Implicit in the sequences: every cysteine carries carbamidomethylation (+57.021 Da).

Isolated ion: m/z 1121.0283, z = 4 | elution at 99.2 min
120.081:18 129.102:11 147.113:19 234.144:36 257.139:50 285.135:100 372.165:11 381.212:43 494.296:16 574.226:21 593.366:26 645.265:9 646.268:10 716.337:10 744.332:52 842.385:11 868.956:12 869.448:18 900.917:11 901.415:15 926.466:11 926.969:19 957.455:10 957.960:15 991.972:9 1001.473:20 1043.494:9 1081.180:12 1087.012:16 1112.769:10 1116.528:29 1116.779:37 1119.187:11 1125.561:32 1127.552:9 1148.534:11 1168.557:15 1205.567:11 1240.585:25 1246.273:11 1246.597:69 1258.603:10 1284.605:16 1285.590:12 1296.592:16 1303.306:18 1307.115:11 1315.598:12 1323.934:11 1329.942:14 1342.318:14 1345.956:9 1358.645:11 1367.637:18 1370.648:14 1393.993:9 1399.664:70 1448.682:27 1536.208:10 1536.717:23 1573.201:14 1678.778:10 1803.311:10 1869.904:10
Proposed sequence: HFSSDAVPHPR(cit)FYCVLSPEASEDDLNRLDSVACDVLFSK
Posterior probability: 60%
Also possible: HFSSDAVPHPRFYCVLSPEASEDDLN(deam)RLDSVACDVLFSK [5%]
Neutral mass: 4480.084 Da
Peak identities, assuming the first:
- 120.08: imm. F
- 129.10: y1-H2O
- 147.11: y1
- 234.14: y2
- 257.14: a2
- 285.14: b2
- 372.17: b3
- 381.21: y3
- 494.30: y4
- 574.23: b5
- 593.37: y5
- 645.27: b6
- 716.34: a7
- 744.33: b7
- 868.96: y15++
- 901.42: b15++
- 926.47: y16++
- 926.97: y16++ isotope
- 957.96: b16++
- 1001.47: b17++
- 1043.49: b27+++
- 1081.18: b28+++
- 1116.53: precursor-H2O++++
- 1116.78: precursor-NH3++++
- 1125.56: y10
- 1127.55: y20++
- 1148.53: b30+++
- 1168.56: y30+++
- 1240.59: y11
- 1246.60: y32+++
- 1303.31: y34+++
- 1315.60: b23++
- 1329.94: b35+++
- 1367.64: b36+++
- 1370.65: y36+++
- 1399.66: y37+++
- 1448.68: y38+++
- 1678.78: b29++

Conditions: The digestion used trypsin. Instrument used: Orbitrap Exploris 480. Fragmentation used: HCD.